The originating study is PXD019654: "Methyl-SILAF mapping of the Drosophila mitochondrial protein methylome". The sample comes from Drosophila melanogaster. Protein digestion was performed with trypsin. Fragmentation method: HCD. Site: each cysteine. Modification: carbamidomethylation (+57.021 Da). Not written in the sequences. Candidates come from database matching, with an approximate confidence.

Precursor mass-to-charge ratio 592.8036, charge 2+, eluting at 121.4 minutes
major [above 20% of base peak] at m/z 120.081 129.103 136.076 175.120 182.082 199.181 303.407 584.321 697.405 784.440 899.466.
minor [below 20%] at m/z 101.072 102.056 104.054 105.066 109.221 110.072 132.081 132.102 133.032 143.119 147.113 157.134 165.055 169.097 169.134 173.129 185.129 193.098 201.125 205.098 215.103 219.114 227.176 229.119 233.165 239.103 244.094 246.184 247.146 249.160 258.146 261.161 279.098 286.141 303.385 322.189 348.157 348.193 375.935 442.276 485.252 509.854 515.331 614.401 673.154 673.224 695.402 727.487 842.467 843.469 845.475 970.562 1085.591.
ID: DGLDSIVYFR
Estimated probability: 99%
Calculated monoisotopic mass: 1183.5873 Da; Precursor mass error: +4.5 ppm; Bond coverage: 7 of 9; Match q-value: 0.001; Observed mass: 1183.593 Da
Annotation:
120.081 → Imm-F
136.076 → Imm-Y
175.120 → y1
258.146 → a3
286.141 → b3
322.189 → y2
485.252 → y3
584.321 → y4
697.405 → y5
784.440 → y6
899.466 → y7